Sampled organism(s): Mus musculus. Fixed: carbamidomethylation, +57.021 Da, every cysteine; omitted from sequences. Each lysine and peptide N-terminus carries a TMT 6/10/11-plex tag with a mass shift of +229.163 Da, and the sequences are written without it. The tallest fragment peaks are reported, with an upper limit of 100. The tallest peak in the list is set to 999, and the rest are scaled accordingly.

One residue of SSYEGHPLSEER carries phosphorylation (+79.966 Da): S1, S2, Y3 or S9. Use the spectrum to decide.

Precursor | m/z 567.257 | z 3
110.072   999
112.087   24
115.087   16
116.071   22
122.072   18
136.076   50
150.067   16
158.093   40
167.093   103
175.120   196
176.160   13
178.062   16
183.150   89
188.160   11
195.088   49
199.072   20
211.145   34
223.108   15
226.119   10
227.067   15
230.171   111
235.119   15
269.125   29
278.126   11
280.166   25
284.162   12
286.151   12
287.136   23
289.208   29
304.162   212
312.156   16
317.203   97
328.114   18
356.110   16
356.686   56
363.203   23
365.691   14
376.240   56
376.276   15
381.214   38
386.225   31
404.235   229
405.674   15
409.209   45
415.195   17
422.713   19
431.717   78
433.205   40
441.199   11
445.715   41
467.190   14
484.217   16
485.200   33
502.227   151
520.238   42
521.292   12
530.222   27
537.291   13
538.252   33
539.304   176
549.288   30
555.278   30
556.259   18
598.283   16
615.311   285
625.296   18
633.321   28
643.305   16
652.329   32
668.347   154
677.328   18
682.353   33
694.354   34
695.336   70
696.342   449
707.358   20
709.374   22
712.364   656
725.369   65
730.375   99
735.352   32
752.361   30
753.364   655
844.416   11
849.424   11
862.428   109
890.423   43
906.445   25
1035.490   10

The modification is located at S9, i.e. SSYEGHPLS(+79.97)EER. Checked against b4 at 696.342, b5 at 753.364 and b6 at 890.423: S9 fits, no fit for Y3. The ions b2 at 404.235, b4 at 696.342 and b5 at 753.364 fit S9 and not S2. Looking at b2 at 404.235, b4 at 696.342 and b5 at 753.364, the match is with S9, not with S1.

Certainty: very strong, 99%
Peak assignments:
  110.072 immonium H
  112.087 immonium R-17
  136.076 immonium Y
  158.093 y1-17
  167.093 int(GH-28)
  175.120 y1
  183.150 int(PL-28)
  195.088 int(GH)
  211.145 int(PL)
  230.171 cleaved tag
  235.119 int(HP)
  286.151 y2-18
  287.136 y2-17
  289.208 a1
  304.162 y2
  317.203 b1
  356.686 y6-98^2
  376.240 a2
  386.225 b2-18
  404.235 b2
  405.674 y6^2
  415.195 y3-18
  433.205 y3
  445.715 b6^2
  502.227 y4-98
  539.304 a3
  549.288 b3-18
  615.311 y5-98
  668.347 a4
  696.342 b4
  712.364 y6-98
  725.369 a5
  735.352 b5-18
  753.364 b5
  849.424 y7-98
  862.428 a6
  890.423 b6
  906.445 y8-98
  1035.490 y9-98